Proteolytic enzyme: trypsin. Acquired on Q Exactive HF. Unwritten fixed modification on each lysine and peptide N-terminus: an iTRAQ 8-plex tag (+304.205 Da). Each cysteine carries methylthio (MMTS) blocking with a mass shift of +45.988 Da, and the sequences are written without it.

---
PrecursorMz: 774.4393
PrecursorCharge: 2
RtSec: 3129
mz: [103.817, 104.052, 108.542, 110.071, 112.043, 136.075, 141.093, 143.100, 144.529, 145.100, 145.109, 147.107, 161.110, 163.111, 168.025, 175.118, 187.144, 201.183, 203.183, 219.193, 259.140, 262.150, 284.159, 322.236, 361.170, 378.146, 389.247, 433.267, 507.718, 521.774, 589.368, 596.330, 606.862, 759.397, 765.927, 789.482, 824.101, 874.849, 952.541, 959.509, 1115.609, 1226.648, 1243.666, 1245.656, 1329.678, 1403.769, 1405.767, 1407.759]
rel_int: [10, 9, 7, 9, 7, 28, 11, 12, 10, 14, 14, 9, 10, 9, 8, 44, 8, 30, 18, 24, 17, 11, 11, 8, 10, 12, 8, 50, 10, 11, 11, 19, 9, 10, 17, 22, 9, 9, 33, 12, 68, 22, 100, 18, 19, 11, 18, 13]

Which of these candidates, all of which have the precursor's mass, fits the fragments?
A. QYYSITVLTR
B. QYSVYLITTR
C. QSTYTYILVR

QYYSITVLTR, candidate A.

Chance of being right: 99%
Annotation: imm(Y) = 136.075 | y1 = 175.118 | y2-NH3 = 259.140 | y3 = 389.247 | b1 = 433.267 | y5 = 589.368 | b2 = 596.330 | b3 = 759.397 | precursor-NH3 2+ = 765.927 | y7 = 789.482 | y8 = 952.541 | b5 = 959.509 | y9 = 1115.609